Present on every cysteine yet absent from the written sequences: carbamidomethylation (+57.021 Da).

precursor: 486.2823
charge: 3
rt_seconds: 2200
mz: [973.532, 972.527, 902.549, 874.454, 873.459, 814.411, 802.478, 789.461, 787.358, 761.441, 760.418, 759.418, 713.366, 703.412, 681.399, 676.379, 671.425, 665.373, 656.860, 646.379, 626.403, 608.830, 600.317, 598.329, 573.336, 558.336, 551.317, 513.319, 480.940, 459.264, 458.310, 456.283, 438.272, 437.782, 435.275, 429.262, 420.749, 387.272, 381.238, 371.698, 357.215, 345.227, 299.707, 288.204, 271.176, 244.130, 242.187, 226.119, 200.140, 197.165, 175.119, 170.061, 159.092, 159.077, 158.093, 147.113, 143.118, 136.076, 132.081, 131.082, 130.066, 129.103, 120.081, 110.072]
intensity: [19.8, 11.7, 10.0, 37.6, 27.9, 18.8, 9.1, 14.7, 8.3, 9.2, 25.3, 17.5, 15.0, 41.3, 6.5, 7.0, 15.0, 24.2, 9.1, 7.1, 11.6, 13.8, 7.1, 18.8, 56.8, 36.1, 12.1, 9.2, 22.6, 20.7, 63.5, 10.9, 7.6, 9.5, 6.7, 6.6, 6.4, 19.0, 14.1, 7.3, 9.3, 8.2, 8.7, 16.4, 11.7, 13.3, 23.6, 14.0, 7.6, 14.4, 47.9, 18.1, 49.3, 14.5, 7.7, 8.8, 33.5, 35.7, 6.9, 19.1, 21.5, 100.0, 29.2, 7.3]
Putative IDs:
1. KLDKVNWDAVIR - 50%
2. KLDKVNWDAVLR - 50%
These differ only by I and L, which have the same mass.
Fragment ions (first sequence):
m/z 175.119: y1+ +R
m/z 288.204: y2+ +I
m/z 387.272: y3+ +V
m/z 458.310: y4+ +A
m/z 573.336: y5+ +D
m/z 759.418: y6+ +W
m/z 873.459: y7+ +N
m/z 972.527: y8+ +V
m/z 242.187: b2+ +KL
m/z 357.215: b3+ +D
m/z 158.093: y1-NH3+
m/z 271.176: y2-NH3+
m/z 371.698: y6-NH3++
m/z 681.399: b6-NH3+
m/z 456.283: internal LDKV
m/z 159.092: imm. W

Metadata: The specimen is from Burkholderia sp. H5.7(2011). Sample conditions: strain: SRS-46; genome: SAMN08567954; material: cells; treatment: uranyl nitrate; dose: 1000 µM uranium; time: 1 day; medium: 4 M medium with 0.04% yeast extract. For digestion, trypsin was used. The spectra were recorded on Q Exactive.